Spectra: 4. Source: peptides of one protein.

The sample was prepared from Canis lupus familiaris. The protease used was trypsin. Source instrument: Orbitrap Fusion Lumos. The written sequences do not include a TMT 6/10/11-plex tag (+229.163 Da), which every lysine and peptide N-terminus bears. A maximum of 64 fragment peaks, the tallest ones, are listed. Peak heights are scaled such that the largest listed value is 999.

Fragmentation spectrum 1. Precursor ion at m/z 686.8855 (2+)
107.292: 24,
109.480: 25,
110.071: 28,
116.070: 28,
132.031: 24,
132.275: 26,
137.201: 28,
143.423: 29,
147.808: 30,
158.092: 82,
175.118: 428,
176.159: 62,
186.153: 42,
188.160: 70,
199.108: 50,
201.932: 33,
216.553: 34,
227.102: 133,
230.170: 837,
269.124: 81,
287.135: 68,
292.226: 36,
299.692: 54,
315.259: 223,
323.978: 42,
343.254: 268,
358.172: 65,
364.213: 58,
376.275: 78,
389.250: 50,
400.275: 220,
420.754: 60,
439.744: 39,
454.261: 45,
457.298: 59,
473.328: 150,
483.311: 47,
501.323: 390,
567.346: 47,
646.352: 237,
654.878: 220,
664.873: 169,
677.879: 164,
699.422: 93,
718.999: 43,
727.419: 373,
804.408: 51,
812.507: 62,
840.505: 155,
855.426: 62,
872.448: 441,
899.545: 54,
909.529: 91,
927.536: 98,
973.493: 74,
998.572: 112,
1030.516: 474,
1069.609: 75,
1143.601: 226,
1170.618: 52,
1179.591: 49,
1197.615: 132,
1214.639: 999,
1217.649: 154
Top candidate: LGTPELSAAER (0.99)
Marked peaks: y1-NH3 at 158.092; y1 at 175.118; TP internal at 199.108; PE internal at 227.102; cleaved tag at 230.170; y2-NH3 at 287.135; a1 at 315.259; b1 at 343.254; y3-NH3 at 358.172; b2 at 400.275; a3 at 473.328; b3-H2O at 483.311; b3 at 501.323; y6 at 646.352; parent-H2O++ at 677.879; a5 at 699.422; b5 at 727.419; a6 at 812.507; b6 at 840.505; y8-NH3 at 855.426; y8 at 872.448; a7 at 899.545; b7-H2O at 909.529; b7 at 927.536; y9 at 973.493; b8 at 998.572; y10 at 1030.516; b9 at 1069.609

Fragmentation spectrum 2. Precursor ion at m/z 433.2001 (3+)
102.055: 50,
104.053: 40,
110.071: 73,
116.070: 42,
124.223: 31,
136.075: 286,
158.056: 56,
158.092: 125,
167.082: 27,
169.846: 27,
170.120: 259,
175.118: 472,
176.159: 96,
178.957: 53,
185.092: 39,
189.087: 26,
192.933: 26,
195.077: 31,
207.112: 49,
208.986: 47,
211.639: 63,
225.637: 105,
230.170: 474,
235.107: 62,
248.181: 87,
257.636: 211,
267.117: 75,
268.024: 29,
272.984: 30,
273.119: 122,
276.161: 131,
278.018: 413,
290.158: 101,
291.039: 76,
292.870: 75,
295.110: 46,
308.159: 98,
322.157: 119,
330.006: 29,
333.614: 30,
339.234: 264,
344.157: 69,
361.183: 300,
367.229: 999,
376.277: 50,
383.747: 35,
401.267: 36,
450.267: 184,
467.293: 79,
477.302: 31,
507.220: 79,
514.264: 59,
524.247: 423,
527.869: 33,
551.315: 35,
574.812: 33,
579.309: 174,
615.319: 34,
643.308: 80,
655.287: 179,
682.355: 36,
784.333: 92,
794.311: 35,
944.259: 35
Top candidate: HM[Oxidation]EMYADR (0.99)
Marked peaks: imm E at 102.055; imm M at 104.053; imm H at 110.071; imm Y at 136.075; y1-NH3 at 158.092; y1 at 175.118; YA-CO internal at 207.112; cleaved tag at 230.170; YA internal at 235.107; b2++ at 257.636; MY-CO internal at 267.117; y2-NH3 at 273.119; MY internal at 295.110; b3++ at 322.157; a1 at 339.234; y3-NH3 at 344.157; y3 at 361.183; b1 at 367.229; b2-CH4SO at 450.267; y4-NH3 at 507.220; b2 at 514.264; y4 at 524.247; b3-CH4SO at 579.309; b3 at 643.308; y5 at 655.287; y6 at 784.333

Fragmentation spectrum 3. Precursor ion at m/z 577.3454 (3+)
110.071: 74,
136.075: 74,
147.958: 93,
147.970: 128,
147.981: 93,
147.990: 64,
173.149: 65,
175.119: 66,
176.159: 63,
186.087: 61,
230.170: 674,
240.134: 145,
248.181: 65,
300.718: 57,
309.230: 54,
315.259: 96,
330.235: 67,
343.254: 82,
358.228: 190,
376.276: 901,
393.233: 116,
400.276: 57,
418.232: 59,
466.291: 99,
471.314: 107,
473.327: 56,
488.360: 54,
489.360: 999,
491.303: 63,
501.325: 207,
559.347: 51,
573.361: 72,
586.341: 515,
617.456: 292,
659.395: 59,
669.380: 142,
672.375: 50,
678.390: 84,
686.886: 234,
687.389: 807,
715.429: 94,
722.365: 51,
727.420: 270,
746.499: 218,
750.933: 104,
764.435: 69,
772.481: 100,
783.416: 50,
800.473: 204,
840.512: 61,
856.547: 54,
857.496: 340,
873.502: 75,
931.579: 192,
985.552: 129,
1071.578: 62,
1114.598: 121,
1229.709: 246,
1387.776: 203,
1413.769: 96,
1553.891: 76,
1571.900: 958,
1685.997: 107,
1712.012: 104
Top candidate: LGTPELSAAERK (0.98)
Marked peaks: cleaved tag at 230.170; a1 at 315.259; b1 at 343.254; y1 at 376.276; b2 at 400.276; a3 at 473.327; b3 at 501.325; y4-NH3 at 715.429; b5 at 727.420; b6 at 840.512; y6-NH3 at 873.502; y9 at 1229.709; y11 at 1387.776

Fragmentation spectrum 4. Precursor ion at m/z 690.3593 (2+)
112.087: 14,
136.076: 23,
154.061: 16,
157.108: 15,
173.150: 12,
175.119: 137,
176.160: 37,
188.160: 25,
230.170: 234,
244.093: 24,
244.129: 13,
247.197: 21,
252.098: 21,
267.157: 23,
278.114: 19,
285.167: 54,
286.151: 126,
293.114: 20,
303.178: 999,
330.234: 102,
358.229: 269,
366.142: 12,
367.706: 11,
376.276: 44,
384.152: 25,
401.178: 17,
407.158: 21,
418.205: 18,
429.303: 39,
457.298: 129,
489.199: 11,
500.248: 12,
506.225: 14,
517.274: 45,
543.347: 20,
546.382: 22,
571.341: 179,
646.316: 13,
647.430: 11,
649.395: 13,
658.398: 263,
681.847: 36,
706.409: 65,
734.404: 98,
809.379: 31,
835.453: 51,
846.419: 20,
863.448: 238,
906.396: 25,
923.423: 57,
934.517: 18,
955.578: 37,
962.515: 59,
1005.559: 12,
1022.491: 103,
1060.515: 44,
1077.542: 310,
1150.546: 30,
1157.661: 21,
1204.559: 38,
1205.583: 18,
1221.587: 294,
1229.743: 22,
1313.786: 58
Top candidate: QVNYEVDQR (0.99)
Marked peaks: imm R-NH3 at 112.087; imm Y at 136.076; y1-H2O at 157.108; y1 at 175.119; cleaved tag at 230.170; DQ internal at 244.093; NY internal at 278.114; y2-H2O at 285.167; y2-NH3 at 286.151; YE internal at 293.114; y2 at 303.178; a1 at 330.234; b1 at 358.229; y3-NH3 at 401.178; NYE internal at 407.158; y3 at 418.205; a2 at 429.303; b2 at 457.298; y4-NH3 at 500.248; VNYE internal at 506.225; y4 at 517.274; a3 at 543.347; b3 at 571.341; y5 at 646.316; parent-NH3++ at 681.847; a4 at 706.409; b4 at 734.404; y6 at 809.379; a5 at 835.453; b5-NH3 at 846.419; b5 at 863.448; y7-NH3 at 906.396; y7 at 923.423; a6 at 934.517; b6 at 962.515; y8 at 1022.491; b7-NH3 at 1060.515; b7 at 1077.542

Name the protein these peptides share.
Acetyl-CoA carboxylase 1 (ACACA, A0A8C0RX08).